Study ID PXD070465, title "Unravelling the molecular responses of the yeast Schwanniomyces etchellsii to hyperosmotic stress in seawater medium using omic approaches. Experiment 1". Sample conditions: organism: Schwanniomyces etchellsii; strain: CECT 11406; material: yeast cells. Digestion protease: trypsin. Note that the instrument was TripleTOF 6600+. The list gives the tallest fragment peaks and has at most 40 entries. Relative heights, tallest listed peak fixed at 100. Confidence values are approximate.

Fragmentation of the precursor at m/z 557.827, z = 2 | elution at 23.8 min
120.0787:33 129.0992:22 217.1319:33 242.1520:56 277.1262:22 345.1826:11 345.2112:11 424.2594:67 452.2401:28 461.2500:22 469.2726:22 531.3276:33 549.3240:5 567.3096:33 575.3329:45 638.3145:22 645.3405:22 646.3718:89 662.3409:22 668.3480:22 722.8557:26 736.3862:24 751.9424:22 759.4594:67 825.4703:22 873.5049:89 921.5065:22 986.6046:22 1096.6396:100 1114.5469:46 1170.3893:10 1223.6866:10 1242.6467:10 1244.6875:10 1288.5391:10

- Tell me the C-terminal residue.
  Residue: lysine (K).

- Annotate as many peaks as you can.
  {"y5": 575.3329, "y6": 646.3718, "y7": 759.4594, "y8": 873.5049, "y9": 986.6046, "b2": 242.1520, "b4": 469.2726, "b6-NH3": 638.3145, "b7-H2O": 736.3862, "parent-NH3++": 549.3240}

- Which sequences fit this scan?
  - QLNIADVITK - firm

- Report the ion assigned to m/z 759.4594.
  Peak at m/z 759.4594, assigned y7: the last 7 residues (IADVITK), charge 1+.

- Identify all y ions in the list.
  y5, y6, y7, y8 and y9.

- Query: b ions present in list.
  b2 and b4.